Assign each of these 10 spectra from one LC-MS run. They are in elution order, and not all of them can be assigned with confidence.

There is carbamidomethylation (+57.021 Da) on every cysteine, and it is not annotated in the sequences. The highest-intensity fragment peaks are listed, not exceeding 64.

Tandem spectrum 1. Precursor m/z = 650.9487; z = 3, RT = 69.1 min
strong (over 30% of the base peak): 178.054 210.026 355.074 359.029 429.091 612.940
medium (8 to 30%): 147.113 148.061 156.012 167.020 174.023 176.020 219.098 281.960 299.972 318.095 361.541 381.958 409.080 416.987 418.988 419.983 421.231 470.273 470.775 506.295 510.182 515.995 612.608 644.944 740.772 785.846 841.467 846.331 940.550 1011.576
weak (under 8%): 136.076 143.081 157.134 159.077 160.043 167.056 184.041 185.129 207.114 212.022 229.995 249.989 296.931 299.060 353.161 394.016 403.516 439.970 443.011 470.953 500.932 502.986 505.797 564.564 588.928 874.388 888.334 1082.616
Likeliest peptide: no confident match

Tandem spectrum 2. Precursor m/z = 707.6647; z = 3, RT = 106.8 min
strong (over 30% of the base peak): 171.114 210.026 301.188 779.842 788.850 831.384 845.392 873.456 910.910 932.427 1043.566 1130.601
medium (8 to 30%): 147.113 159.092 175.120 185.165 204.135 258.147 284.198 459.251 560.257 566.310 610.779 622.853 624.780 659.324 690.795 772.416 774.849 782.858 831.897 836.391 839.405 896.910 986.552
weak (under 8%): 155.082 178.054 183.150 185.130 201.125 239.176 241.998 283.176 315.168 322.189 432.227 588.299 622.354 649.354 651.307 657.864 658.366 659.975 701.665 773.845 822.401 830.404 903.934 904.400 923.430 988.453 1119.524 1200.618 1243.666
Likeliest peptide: SGLGELALPENEPGSSIMPGK with a calcium ion in place of two protons (+37.947 Da) (unlocalised) [0.90]
Interpreted peaks:
y1 147.113
y2 204.135
b3 258.147
y3-H2O 283.176
y3 301.188
b4 315.168
y4 432.227
y13 2+ 690.795
prec-H2O 3+ 701.665
y15-H2O 2+ 773.845
y15 2+ 782.858
y16-H2O 2+ 830.404
y16 2+ 839.405
y9 873.456
y17 2+ 903.934
y18-H2O 2+ 923.430
y18 2+ 932.427

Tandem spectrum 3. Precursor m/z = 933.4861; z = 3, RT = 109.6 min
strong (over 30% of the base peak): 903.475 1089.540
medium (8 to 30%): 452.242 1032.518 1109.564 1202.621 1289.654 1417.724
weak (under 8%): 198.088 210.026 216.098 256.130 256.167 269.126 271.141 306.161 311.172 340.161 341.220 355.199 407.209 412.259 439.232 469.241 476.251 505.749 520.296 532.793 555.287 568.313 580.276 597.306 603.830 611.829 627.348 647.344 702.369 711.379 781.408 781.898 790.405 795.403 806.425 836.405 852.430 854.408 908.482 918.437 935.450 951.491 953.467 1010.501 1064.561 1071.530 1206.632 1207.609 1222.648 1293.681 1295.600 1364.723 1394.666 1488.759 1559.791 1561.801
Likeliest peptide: GTPVNQGEAVGVIAAQSIGEP(ox)GTQLTMR isolated at M+1 [0.90]
Interpreted peaks:
b3 256.130
y2 306.161
b4 355.199
y3 407.209
b5 469.241
y4 520.296
b6-NH3 580.276
b6 597.306
y7 806.425
b9-H2O 836.405
b9 854.408
b10-H2O 935.450
b10 953.467
b11 1010.501
b12 1109.564
b13 1222.648
b14 1293.681
b15 1364.723
b17-H2O 1561.801

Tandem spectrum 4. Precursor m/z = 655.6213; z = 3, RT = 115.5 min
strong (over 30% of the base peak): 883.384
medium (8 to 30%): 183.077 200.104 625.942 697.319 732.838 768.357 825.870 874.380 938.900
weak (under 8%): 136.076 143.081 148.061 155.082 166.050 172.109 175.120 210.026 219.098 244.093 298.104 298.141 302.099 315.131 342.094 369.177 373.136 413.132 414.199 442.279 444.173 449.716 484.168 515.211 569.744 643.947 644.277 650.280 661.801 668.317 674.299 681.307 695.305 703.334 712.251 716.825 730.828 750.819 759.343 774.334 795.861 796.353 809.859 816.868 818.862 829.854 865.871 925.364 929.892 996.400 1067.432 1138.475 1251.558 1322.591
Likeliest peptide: AQDDAAAAIAAAAAAPAEASAE and a calcium ion in place of two protons (+37.947 Da), position not fixed by the fragments [0.90]
Interpreted peaks:
y1 148.061
a2 172.109
b2-NH3 183.077
b2 200.104
y2 219.098
b3-NH3 298.104
b3 315.131
b4-NH3 413.132
b5-NH3 484.168
y7 712.251
y10 925.364
y11 996.400
y12 1067.432
y13 1138.475
y14 1251.558
y15 1322.591

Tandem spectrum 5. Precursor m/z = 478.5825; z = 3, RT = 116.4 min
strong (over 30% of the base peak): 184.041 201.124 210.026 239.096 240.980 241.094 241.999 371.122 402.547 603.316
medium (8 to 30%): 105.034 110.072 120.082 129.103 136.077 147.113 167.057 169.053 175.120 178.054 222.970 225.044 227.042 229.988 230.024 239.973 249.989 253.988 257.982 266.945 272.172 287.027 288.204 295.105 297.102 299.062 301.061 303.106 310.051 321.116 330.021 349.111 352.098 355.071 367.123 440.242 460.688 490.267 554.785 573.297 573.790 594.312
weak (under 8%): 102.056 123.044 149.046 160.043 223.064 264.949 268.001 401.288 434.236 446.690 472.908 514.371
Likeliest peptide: DLPELGAGEILIR with a calcium ion in place of two protons (+37.947 Da); the site is not settled [0.90]
Interpreted peaks:
Imm-E 102.056
y1 175.120
a2 201.124
y2 288.204
y3 401.288
y11 3+ 402.547
y12 3+ 440.242
prec-NH3 3+ 472.908
y9 2+ 490.267
y4 514.371
y10 2+ 554.785
y11-H2O 2+ 594.312
y11 2+ 603.316

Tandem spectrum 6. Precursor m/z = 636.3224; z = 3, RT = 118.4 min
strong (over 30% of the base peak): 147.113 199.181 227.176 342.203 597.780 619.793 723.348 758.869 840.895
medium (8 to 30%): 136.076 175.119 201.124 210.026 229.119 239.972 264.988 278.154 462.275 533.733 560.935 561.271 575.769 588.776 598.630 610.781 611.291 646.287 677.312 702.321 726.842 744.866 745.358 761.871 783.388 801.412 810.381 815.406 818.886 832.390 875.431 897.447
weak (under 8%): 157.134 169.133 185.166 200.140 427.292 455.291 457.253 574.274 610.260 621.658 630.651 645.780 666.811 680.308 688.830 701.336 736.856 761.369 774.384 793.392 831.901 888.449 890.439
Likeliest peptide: LLDIVDPTPQTVDALMK, carrying a calcium ion in place of two protons (+37.947 Da) at an undetermined site [0.90]
Interpreted peaks:
y1 147.113
a2 199.181
internal TV 201.124
b2 227.176
internal LD 229.119
y2 278.154
b3 342.203
a4 427.292
b4 455.291
y4 462.275
y15 3+ 560.935
y15 3+ isotope 561.271
y16 3+ 598.630
y11-H2O 2+ 610.781
y11 2+ 619.793
prec-NH3 3+ 630.651
y12 2+ 677.312
y13 2+ 726.842
y14-H2O 2+ 774.384
y14 2+ 783.388
y15-NH3 2+ 832.390
y15 2+ 840.895
y16 2+ 897.447

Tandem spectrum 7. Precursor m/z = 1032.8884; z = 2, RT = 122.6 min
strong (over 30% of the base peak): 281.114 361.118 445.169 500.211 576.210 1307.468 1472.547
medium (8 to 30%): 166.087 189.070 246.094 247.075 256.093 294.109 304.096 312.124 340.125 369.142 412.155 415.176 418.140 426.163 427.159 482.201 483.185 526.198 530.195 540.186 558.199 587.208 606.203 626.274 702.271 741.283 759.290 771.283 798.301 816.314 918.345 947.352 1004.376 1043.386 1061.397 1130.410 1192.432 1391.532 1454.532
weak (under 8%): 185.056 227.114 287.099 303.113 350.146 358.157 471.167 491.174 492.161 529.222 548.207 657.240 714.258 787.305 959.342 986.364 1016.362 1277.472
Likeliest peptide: ESAGGGMPGGMGGGGMGGMGGMDF isolated at M+3 [0.90]
Interpreted peaks:
y1 166.087
internal GGM 246.094
y2 281.114
internal GGGM 303.113
internal GMD 304.096
internal GGMD 361.118
y3 412.155
y5 526.198
y6 657.240
y7 714.258
y8 771.283
y10 959.342
y11 1016.362
y13 1130.410
y17-H2O 1454.532
y17 1472.547

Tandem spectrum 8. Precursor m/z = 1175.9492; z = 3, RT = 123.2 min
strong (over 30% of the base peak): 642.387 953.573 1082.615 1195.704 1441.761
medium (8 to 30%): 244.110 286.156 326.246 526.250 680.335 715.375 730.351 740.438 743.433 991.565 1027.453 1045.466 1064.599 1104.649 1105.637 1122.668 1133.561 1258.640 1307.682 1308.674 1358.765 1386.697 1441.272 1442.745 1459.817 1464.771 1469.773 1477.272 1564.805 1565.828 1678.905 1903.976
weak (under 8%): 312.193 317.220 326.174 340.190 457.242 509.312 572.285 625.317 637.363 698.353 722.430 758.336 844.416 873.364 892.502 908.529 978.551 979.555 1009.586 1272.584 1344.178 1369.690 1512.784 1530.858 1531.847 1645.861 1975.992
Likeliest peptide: VILVNSNPATIMTDPELADATYIEPITPEVVAK isolated at M+1 [0.99]
Interpreted peaks:
internal PIT 312.193
y3 317.220
internal PEV 326.174
b3 326.246
internal PEL 340.190
internal PITPEV 637.363
y6 642.387
b7-H2O 722.430
b7 740.438
y7 743.433
b9 908.529
y9 953.573
b10-H2O 991.565
b10 1009.586
y10-H2O 1064.599
y10 1082.615
b11-H2O 1104.649
b11-NH3 1105.637
b11 1122.668
y11 1195.704
y23 2+ 1258.640
y12 1358.765
y13 1459.817
b14 1469.773
y14 1530.858
y15 1645.861

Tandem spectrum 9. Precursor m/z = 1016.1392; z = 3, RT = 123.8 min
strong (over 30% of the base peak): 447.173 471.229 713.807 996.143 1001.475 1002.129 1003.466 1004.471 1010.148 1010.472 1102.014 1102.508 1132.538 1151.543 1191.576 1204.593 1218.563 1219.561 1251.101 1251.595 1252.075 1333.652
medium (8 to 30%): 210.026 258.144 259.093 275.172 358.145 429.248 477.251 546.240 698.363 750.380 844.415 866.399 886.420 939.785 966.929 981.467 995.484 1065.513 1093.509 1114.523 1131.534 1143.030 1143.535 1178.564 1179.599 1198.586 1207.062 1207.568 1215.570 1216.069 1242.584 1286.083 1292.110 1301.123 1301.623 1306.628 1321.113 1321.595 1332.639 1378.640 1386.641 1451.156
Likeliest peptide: TSEEVAQVGTISANGEKEIGSMIAEAMQK with a calcium ion in place of two protons (+37.947 Da); the site is not settled [0.40]
Interpreted peaks:
y2-NH3 258.144
y2 275.172
b4 447.173
y4 477.251
b5 546.240
b8 844.415
prec-H2O 3+ 1010.148
prec-NH3 3+ 1010.472
y10 1065.513
y21-NH3 2+ 1093.509
y21 2+ 1102.014
y21 2+ isotope 1102.508
y22-NH3 2+ 1143.030
y22-NH3 2+ isotope 1143.535
y22 2+ 1151.543
y23-NH3 2+ 1207.062
y23-NH3 2+ isotope 1207.568
y23 2+ 1215.570
y23 2+ isotope 1216.069
y24-NH3 2+ 1242.584
y24 2+ 1251.101
y24 2+ isotope 1251.595
y25-NH3 2+ 1292.110
b26 2+ 1321.113
b27 2+ 1386.641

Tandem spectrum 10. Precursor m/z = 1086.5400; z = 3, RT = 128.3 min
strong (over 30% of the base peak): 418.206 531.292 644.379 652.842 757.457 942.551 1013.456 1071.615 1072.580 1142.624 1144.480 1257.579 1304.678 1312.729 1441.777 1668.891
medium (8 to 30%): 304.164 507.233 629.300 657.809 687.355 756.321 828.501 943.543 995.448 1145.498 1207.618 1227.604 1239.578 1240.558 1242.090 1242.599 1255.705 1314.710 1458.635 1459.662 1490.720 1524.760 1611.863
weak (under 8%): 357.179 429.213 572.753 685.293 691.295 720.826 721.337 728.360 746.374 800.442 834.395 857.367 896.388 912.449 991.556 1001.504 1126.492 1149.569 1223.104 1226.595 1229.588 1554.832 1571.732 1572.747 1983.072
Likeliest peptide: TPDEQNATGVM(ox)IGSGIGGIEGIAENALILNER isolated at M+2 [0.90]
Interpreted peaks:
y2 304.164
internal LNE 357.179
y3 418.206
y4 531.292
y5 644.379
b6 685.293
b7 756.321
y6 757.457
y7 828.501
b8 857.367
b9-H2O 896.388
y8 942.551
b10-H2O 995.448
b10 1013.456
y10 1142.624
y11 1255.705
y12 1312.729
y13 1441.777
y14 1554.832
y15 1611.863
y16 1668.891
y20 1983.072

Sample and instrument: Peptides were produced with trypsin as the protease. Acquisition was done on Q Exactive.